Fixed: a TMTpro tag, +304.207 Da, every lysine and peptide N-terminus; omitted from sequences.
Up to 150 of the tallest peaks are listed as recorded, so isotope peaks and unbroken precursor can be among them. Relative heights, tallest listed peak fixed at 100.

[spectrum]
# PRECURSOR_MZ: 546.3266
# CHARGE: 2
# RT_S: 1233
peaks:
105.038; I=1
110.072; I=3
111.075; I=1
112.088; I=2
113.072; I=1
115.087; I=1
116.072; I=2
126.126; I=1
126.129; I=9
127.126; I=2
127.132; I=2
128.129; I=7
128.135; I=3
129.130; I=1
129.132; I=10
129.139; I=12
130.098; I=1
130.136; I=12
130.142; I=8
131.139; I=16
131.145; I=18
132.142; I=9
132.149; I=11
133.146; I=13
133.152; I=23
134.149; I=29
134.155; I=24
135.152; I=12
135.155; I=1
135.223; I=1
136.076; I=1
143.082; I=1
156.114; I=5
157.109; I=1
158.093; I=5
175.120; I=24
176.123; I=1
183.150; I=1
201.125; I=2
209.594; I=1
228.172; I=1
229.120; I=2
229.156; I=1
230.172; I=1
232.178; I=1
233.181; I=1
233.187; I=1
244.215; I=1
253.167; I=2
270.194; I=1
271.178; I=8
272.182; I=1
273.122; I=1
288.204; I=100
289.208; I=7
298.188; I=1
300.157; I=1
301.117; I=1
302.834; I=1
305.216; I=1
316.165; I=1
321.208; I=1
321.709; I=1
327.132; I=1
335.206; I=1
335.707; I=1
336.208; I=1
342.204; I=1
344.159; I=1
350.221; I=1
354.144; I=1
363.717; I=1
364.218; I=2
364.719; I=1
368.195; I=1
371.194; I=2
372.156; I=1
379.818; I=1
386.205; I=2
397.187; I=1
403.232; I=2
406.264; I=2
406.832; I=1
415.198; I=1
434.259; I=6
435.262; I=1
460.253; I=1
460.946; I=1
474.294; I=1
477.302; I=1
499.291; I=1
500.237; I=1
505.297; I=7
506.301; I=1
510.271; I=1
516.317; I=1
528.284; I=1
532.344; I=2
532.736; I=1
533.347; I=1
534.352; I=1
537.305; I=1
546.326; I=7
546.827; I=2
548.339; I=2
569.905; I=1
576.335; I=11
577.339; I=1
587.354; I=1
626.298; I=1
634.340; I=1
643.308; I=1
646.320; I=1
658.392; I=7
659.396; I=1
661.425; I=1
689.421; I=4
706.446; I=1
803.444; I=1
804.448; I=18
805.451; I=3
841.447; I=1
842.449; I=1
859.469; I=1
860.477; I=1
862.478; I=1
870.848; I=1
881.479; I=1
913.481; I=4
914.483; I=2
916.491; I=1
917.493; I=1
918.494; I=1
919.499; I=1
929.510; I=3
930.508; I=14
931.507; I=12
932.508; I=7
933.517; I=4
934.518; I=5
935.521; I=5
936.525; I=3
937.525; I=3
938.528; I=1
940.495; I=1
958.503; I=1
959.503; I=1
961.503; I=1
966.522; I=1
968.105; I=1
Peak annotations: 175.120 (y1 +R), 288.204 (y2 +L), 403.232 (y3 +D), 516.317 (y4 +L), 587.354 (y5 +A), 658.392 (y6 +A), 434.259 (b1 +E), 505.297 (b2 +A), 576.335 (b3 +A), 689.421 (b4 +L), 804.448 (b5 +D), 157.109 (y1-H2O), 158.093 (y1-NH3), 270.194 (y2-H2O), 271.178 (y2-NH3), 386.205 (y3-NH3), 499.291 (y4-NH3), 406.264 (a1), 477.302 (a2), 548.339 (a3), 661.425 (a4), 546.326 (p++), 115.087 (internal-AA-CO), 143.082 (internal-AA), 201.125 (internal-LD-CO), 229.120 (internal-LD), 300.157 (internal-ALD), 342.204 (internal-LDL), 371.194 (internal-AALD), 112.088 (imm. R-NH3), 305.216 (whole tag), 126.126 (reporter), 126.129 (reporter), 127.126 (reporter), 127.132 (reporter), 128.129 (reporter), 128.135 (reporter), 129.130 (reporter), 129.132 (reporter), 129.139 (reporter), 130.136 (reporter), 130.142 (reporter), 131.139 (reporter), 131.145 (reporter), 132.142 (reporter), 132.149 (reporter), 133.146 (reporter), 133.152 (reporter), 134.149 (reporter), 134.155 (reporter), 135.152 (reporter), 135.155 (reporter), 176.123 (y1 13C), 272.182 (y2-NH3 13C), 289.208 (y2 13C), 435.262 (b1 13C), 506.301 (b2 13C), 546.827 (p++ 13C), 577.339 (b3 13C), 659.396 (y6 13C), 805.451 (b5 13C)
Leading candidate: EAALDLR
Match confidence: near certain, 98%
Calculated mass: 1090.6307 Da; Error: +7.3 ppm; Explained intensity: 80%; Bond coverage: 6 of 6; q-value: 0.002; Order taken from the database: none

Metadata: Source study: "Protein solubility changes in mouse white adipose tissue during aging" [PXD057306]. The sample was sourced from Mus musculus. Conditions of this sample: run type: fraction series; material: white adipose tissue; fraction: basic pH reverse phase fraction 19. Proteolysis: trypsin. Acquisition: HCD on Q Exactive HF.